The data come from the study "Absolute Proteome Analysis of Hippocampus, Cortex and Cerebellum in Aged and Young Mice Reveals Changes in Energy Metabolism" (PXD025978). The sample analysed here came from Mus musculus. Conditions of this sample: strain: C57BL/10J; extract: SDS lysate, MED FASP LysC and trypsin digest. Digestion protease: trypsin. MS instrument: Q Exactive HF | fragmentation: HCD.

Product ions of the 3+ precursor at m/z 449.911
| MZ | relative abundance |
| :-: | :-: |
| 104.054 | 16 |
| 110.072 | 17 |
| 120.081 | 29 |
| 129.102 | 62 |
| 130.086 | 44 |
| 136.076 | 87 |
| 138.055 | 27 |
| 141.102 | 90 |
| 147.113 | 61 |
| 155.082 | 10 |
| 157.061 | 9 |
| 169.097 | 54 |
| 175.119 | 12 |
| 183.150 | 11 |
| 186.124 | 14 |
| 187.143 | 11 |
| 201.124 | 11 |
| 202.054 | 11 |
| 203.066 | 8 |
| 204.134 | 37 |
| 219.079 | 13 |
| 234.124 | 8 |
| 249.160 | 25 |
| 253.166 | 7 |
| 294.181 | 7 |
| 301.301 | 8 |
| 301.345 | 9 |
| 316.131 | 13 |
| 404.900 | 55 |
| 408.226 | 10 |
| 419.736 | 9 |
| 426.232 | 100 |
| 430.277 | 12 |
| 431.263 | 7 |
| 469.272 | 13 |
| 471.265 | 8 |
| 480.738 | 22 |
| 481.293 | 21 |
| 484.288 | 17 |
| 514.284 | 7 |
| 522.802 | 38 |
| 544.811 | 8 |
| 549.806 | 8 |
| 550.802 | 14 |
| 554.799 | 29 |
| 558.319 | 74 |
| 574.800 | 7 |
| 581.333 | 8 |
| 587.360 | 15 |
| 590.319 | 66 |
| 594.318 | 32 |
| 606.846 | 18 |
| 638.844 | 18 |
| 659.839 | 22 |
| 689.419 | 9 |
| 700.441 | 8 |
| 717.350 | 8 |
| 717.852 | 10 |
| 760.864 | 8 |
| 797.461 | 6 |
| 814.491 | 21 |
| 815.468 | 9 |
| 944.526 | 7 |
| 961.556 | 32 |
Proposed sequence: APAM[Oxidation]FNIRNIGK, 99%
Mods: oxidation on M4; Bonds covered: 10 of 11; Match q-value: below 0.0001; Order not shown by the fragments: N9-I10
Labelled peaks:
147.113	y1
204.134	y2
431.263	y4
587.360	y5
294.181	y5²⁺
700.441	y6
814.491	y7
961.556	y8
554.799	y9²⁺
590.319	y10²⁺
638.844	y11²⁺
426.232	y11³⁺
169.097	b2
129.102	y1-H2O
130.086	y1-NH3
186.124	y2-H2O
797.461	y7-NH3
944.526	y8-NH3
522.802	y9-CH4SO²⁺
558.319	y10-CH4SO²⁺
606.846	y11-CH4SO²⁺
141.102	a2
316.131	int. PAM[Oxidation]
104.054	Imm-M
120.081	Imm-F